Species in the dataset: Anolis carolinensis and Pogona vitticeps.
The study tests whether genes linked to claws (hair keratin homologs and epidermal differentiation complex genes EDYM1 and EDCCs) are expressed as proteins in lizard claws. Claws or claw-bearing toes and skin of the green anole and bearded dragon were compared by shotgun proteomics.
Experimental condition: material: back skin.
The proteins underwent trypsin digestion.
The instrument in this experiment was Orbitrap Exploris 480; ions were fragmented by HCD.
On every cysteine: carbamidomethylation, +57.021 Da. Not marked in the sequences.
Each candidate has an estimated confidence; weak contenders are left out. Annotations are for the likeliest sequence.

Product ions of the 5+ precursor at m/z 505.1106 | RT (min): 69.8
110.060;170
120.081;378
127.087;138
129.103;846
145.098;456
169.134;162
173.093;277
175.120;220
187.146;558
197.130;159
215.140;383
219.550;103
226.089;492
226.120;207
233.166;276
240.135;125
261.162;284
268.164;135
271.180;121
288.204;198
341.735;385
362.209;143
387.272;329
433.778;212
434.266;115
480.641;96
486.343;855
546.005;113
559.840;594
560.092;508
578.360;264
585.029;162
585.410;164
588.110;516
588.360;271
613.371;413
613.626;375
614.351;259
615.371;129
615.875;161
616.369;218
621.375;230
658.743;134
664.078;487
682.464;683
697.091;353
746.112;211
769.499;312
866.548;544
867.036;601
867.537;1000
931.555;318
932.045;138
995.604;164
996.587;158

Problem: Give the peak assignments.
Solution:
- immonium F, 120.081
- a2, 145.098
- internal PV-CO, 169.134
- b2, 173.093
- y1, 175.120
- internal TL-CO, 187.146
- internal PV, 197.130
- internal TL, 215.140
- internal LF-CO, 233.166
- internal LF, 261.162
- b3-H2O, 268.164
- y2-NH3, 271.180
- y2, 288.204
- y6++, 341.735
- internal TLF, 362.209
- y3, 387.272
- y8++, 433.778
- y4, 486.343
- y14+++, 546.005
- y15+++, 578.360
- y5, 585.410
- y16+++, 621.375
- y17+++, 664.078
- y6, 682.464
- y18+++, 697.091
- y19+++, 746.112
- y7, 769.499
- y8, 866.548
- y15++, 867.036
- y15++ M+1, 867.537
- y16++, 931.555
- y17++, 995.604

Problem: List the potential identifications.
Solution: ATLFVKEPPRFIQKPSPVVVLR (confident, 99%)

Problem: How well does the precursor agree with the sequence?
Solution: The theoretical m/z is 505.1062, which gives an error of +8.8 ppm.

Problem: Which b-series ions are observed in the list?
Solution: b2.

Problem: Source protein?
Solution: Titin (TTN, A0ABM5EUM0, Pogona vitticeps), residues 6047 to 6068.

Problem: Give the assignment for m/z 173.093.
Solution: That's b2 at m/z 173.093, in other words the first 2 residues (AT), charge 1+.